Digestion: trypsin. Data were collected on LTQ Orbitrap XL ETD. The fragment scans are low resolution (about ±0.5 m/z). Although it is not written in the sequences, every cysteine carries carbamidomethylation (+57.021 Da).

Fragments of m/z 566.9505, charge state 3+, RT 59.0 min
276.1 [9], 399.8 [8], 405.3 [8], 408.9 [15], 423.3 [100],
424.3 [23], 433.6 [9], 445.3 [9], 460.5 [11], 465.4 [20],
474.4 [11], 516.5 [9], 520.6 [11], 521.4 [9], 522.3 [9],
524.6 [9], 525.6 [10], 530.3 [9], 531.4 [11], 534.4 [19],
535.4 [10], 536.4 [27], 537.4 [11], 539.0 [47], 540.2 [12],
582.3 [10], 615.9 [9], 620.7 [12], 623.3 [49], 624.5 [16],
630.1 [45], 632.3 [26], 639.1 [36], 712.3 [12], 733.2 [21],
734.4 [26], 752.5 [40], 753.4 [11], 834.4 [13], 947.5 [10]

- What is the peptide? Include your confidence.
  #1 DKECVTTLESLFTR - 0.99

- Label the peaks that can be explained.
  423.3 y3+, 623.3 y5+, 539.0 b9++, 630.1 b11-H2O++, 752.5 y6+, 639.1 b11++, 536.4 y4+, 734.4 y6-H2O+, 632.3 b5+, 424.3 y3+ isotope, 465.4 b8-H2O++, 534.4 y9++, 624.5 y5+ isotope, 834.4 b7+, 712.3 b12++, 474.4 b8++, 537.4 y4+ isotope, 753.4 y6+ isotope, 582.3 b10++, 947.5 b8+, 433.6 y7++, 276.1 y2+